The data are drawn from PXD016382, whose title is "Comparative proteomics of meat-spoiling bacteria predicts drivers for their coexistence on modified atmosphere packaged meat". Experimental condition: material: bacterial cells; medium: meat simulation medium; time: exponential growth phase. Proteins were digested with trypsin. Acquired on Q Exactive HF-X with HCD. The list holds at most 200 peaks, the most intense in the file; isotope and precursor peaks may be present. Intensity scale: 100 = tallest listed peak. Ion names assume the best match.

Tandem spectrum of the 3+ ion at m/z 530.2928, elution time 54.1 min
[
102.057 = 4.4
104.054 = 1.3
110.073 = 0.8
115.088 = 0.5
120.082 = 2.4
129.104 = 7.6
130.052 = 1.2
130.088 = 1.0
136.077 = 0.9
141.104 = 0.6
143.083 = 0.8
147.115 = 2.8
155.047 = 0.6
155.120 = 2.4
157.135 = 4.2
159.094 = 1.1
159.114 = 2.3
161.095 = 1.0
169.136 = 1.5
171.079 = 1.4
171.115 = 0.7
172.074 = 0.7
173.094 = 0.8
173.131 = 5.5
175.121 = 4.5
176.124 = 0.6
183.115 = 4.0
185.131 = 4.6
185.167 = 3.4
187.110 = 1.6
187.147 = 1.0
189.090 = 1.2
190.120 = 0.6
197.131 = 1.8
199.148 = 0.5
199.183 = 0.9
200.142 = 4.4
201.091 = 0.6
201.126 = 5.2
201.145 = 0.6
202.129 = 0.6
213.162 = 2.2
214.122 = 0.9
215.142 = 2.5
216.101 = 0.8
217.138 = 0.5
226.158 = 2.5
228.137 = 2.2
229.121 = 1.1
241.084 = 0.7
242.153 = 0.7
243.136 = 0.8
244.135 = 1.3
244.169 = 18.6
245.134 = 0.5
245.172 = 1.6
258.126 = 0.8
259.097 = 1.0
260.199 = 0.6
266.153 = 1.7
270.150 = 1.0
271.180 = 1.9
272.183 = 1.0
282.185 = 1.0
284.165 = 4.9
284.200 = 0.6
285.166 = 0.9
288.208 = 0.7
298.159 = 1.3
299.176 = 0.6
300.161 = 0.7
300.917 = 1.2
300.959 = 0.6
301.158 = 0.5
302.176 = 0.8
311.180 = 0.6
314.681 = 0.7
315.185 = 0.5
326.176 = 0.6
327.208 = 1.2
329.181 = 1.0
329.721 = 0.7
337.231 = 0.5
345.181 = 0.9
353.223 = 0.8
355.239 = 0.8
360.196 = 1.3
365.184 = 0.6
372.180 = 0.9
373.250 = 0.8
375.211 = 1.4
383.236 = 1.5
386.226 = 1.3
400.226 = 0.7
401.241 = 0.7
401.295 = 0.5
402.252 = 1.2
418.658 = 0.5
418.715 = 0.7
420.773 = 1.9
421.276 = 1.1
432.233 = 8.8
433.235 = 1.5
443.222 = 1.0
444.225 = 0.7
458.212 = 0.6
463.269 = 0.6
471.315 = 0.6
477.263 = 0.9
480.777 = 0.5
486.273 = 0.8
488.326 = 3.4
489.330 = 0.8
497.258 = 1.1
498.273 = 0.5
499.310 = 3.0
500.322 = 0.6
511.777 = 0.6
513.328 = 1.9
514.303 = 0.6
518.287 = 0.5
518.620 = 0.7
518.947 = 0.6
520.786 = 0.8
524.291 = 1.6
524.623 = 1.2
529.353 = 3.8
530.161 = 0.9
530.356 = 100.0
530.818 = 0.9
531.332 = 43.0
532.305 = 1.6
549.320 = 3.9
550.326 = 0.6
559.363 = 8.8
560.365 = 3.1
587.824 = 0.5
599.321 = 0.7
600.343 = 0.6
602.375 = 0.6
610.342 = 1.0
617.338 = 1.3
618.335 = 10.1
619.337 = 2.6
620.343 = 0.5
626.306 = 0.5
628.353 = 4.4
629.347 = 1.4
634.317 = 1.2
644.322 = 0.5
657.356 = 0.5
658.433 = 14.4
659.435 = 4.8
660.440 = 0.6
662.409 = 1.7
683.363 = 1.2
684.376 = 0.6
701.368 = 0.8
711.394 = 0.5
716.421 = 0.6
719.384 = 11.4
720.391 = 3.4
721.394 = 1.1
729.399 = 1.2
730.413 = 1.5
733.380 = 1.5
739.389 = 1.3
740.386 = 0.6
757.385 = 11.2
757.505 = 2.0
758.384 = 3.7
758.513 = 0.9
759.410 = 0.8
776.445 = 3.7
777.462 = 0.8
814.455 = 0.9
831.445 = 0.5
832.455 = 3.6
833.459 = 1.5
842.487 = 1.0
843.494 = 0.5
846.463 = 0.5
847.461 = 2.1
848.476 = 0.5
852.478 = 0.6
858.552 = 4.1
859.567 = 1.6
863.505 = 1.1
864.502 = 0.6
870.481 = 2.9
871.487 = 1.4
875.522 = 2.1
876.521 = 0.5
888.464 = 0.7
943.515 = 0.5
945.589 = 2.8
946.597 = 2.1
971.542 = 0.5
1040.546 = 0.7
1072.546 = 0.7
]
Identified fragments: 147.115 = y(1) +K, 244.169 = y(2) +P, 375.211 = y(3) +M, 432.233 = y(4) +G, 266.153 = y(5)²⁺ +V, 618.335 = y(6) +S, 719.384 = y(7) +T, 360.196 = y(7)²⁺, 386.226 = b(3) +KWA, 499.310 = b(4) +I, 628.353 = b(5) +E, 314.681 = b(5)²⁺, 870.481 = b(7) +EL, 971.542 = b(8) +T, 486.273 = b(8)²⁺, 129.104 = y(1)-H2O, 130.088 = y(1)-NH3, 226.158 = y(2)-H2O, 301.158 = y(6)-NH3²⁺, 701.368 = y(7)-H2O, 814.455 = y(8)-H2O, 1072.546 = y(10)-H2O, 298.159 = b(2)-NH3, 610.342 = b(5)-H2O, 739.389 = b(6)-H2O, 852.478 = b(7)-H2O, 477.263 = b(8)-H2O²⁺, 1040.546 = b(9)-H2O, 520.786 = b(9)-H2O²⁺, 599.321 = b(11)-NH3²⁺, 471.315 = a(4), 842.487 = a(7), 524.291 = precursor-H2O³⁺, 345.181 = TSVG internal, 372.180 = IEE internal, 443.222 = AIEE internal, 102.057 = imm(E), 104.054 = imm(M), 159.094 = imm(W), 245.172 = y(2)+i, 315.185 = b(5)²⁺+i, 433.235 = y(4)+i, 524.623 = precursor-H2O³⁺+i, 619.337 = y(6)+i, 620.343 = y(6)+2i, 720.391 = y(7)+i, 721.394 = y(7)+2i, 740.386 = b(6)-H2O+i, 843.494 = a(7)+i, 871.487 = b(7)+i
First choice: KWAIEELTSVGMPK
Assignment confidence: 0.99
Modified residues: none | Formula: C72H117N17O21S | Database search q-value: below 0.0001 | Source protein: Release factor glutamine methyltransferase (prmC, A0AB35G0Z1) | Protein's organism: Leuconostoc gelidum
Apparently also in the isolation window: LSTVVASILR (2+), giving 175.121 = y(1), 201.126 = b(2), 288.208 = y(2), 302.176 = b(3), 401.241 = b(4), 401.295 = y(3), 488.326 = y(4), 559.363 = y(5), 658.433 = y(6), 757.505 = y(7), 858.552 = y(8), 945.589 = y(9)